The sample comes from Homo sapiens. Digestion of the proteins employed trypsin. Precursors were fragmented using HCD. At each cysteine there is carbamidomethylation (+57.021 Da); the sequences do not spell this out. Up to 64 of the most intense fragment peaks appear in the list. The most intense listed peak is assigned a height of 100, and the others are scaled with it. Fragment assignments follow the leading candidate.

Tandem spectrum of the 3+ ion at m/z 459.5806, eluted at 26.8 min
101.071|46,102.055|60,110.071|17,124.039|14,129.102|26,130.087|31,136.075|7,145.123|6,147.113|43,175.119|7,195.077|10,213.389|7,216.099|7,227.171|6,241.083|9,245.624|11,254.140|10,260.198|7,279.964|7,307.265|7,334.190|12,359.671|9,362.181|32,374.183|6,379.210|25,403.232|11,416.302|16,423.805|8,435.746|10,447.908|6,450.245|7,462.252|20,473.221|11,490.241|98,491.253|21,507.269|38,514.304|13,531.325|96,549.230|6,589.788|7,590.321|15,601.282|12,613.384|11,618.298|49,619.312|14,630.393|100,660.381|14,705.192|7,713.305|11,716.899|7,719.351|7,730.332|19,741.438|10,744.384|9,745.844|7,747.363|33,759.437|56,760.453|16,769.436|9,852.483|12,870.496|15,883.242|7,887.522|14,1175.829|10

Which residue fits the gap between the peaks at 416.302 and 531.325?
Measured gap 115.023 versus residue mass 115.027: a match to aspartate (D).

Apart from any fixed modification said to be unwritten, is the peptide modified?
Modified: yes (acetylation on the N-terminus).

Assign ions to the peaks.
y1 = 147.113; y2 = 260.198; y3 = 416.302; y4 = 531.325; y5 = 630.393; y6 = 759.437; b2 = 362.181; b3 = 490.241; b3++ = 245.624; b4 = 618.298; y1-H2O = 129.102; y1-NH3 = 130.087; a2 = 334.190; internal-YQQE = 549.230; Imm-Q = 101.071; Imm-E = 102.055; Imm-Y = 136.075

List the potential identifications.
(ac)-RYQQEVDRIK
Probability: 0.99

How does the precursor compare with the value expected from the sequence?
The m/z should be 459.5809 in theory, so the error is -0.6 ppm.

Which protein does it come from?
Kinesin-1 heavy chain (KIF5B, P33176), residues 894 to 903; the same sequence is also encoded elsewhere (other genes: 2).

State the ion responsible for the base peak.
m/z 630.393 is y5: the last 5 residues (VDRIK), charge 1+.